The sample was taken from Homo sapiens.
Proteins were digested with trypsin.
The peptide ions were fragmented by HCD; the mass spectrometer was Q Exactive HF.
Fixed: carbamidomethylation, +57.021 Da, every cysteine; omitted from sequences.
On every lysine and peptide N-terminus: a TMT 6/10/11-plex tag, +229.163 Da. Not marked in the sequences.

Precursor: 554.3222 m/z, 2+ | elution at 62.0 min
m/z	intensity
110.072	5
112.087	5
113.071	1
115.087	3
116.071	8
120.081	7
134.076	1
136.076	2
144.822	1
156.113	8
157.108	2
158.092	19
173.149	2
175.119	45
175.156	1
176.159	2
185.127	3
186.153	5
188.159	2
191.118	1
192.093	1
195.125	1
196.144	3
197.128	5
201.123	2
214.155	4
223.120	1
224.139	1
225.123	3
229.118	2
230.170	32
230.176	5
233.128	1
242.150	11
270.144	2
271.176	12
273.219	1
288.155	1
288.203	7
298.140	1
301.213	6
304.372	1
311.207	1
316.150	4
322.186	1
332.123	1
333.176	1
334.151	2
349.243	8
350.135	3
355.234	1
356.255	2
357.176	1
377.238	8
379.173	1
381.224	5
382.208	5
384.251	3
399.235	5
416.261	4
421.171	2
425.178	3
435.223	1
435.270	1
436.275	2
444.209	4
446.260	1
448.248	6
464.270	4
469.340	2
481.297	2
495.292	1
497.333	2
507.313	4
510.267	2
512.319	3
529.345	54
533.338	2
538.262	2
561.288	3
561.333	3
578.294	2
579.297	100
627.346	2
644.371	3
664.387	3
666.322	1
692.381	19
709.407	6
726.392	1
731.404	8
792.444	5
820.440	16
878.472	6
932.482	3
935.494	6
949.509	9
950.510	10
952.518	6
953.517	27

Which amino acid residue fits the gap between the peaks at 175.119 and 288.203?
A difference of 113.084 is observed; it matches leucine or isoleucine (L/I), residue mass 113.084.

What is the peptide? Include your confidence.
FSDIQIR
Estimated confidence: very strong, 99%
Runners-up: none

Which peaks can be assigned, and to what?
175.119 y1
288.203 y2
416.261 y3
529.345 y4
644.371 y5
731.404 y6
377.238 b1
464.270 b2
579.297 b3
692.381 b4
820.440 b5
157.108 y1-H2O
158.092 y1-NH3
271.176 y2-NH3
399.235 y3-NH3
512.319 y4-NH3
627.346 y5-NH3
446.260 b2-H2O
561.288 b3-H2O
349.243 a1
436.275 a2
664.387 a4
792.444 a5
201.123 DI-CO internal
214.155 IQ-CO internal
229.118 DI internal
242.150 IQ internal
298.140 SDI-H2O internal
316.150 SDI internal
355.234 IQI internal
357.176 DIQ internal
444.209 SDIQ internal
112.087 Imm-R-NH3
120.081 Imm-F
230.170 tag ion